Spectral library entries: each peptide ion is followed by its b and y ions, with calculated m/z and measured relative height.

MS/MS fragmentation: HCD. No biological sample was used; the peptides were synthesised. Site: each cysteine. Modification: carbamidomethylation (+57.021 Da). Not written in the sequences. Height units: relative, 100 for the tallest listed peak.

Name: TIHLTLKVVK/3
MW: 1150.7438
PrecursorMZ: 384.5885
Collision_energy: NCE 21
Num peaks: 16
147.113 4 y1
215.139 8 b2
246.181 2 y2
345.250 4 y3
352.198 4 b3
400.784 5 y7^2
453.792 2 b8^2
465.282 2 b4
469.313 100 y8^2
473.345 2 y4
503.326 2 b9^2
525.855 10 y9^2
566.330 2 b5
586.429 1 y5
687.476 6 y6
800.560 3 y7

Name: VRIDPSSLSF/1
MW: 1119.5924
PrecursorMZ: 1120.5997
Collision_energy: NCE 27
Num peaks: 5
256.177 1 b2
484.288 100 b4
637.319 4 y6
868.489 1 b8
955.521 2 b9

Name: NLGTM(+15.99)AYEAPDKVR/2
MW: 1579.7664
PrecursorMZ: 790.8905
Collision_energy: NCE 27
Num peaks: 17
175.119 24 y1
228.134 37 b2
274.187 8 y2
386.203 11 b4
402.282 19 y3
598.292 16 y10^2
604.276 13 b6
614.362 57 y5
648.816 20 y11^2
677.327 100 y12^2
685.399 46 y6
733.869 41 y13^2
814.442 43 y7
977.505 46 y8
1048.542 49 y9
1195.578 16 y10
1353.647 25 y12

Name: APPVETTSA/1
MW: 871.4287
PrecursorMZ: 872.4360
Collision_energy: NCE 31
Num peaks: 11
169.097 67 b2
266.150 55 b3
278.135 5 y3
365.218 44 b4
494.261 88 b5
508.225 7 y5
595.309 40 b6
696.356 29 b7
704.346 25 y7
783.388 32 b8
801.399 100 y8

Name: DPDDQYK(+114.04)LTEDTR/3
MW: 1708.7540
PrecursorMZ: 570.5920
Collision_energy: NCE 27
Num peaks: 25
175.119 4 y1
213.087 9 b2
276.167 54 y2
311.146 6 y5^2
328.114 11 b3
367.688 1 y6^2
391.194 14 y3
443.141 9 b4
488.704 8 b7^2
488.757 9 y7^2
520.236 35 y4
545.246 3 b8^2
570.288 32 y8^2
571.199 18 b5
595.770 2 b9^2
621.284 100 y5
634.318 2 y9^2
691.831 4 y10^2
734.263 19 b6
734.368 65 y6
749.344 8 y11^2
797.871 3 y12^2
976.401 10 b7
1089.485 5 b8
1139.569 2 y8

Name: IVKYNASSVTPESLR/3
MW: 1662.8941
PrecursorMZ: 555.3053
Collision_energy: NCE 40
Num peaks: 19
175.119 24 y1
213.160 9 b2
288.203 4 y2
301.169 33 y5^2
341.255 2 b3
351.693 3 y6^2
375.235 32 y3
432.235 2 b8^2
488.259 1 y9^2
504.278 24 y4
601.330 100 y5
618.361 2 b5
689.398 3 b6
702.378 26 y6
801.446 6 y7
863.462 3 b8
888.479 7 y8
975.511 2 y9
1160.591 1 y11

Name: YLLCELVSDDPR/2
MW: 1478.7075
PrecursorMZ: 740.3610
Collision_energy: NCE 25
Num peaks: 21
175.119 2 y1
272.172 100 y2
277.155 44 b2
387.199 4 y3
390.239 9 b3
502.226 6 y4
545.745 4 y9^2
550.269 4 b4
589.258 37 y5
602.287 15 y10^2
658.829 2 y11^2
679.312 9 b5
688.326 25 y6
792.396 11 b6
801.410 17 y7
891.464 11 b7
930.453 19 y8
978.496 1 b8
1090.483 32 y9
1203.567 23 y10
1208.550 9 b10

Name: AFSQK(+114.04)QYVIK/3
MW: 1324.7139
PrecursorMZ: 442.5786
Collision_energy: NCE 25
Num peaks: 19
147.113 30 y1
219.113 32 b2
260.197 27 y2
261.668 2 y4^2
306.145 2 b3
338.674 2 b5^2
359.265 16 y3
402.704 1 b6^2
434.203 3 b4
446.766 11 y6^2
510.795 5 y7^2
522.329 37 y4
554.311 100 y8^2
627.846 34 y9^2
650.387 26 y5
676.341 3 b5
804.400 2 b6
892.525 31 y6
1066.532 3 b8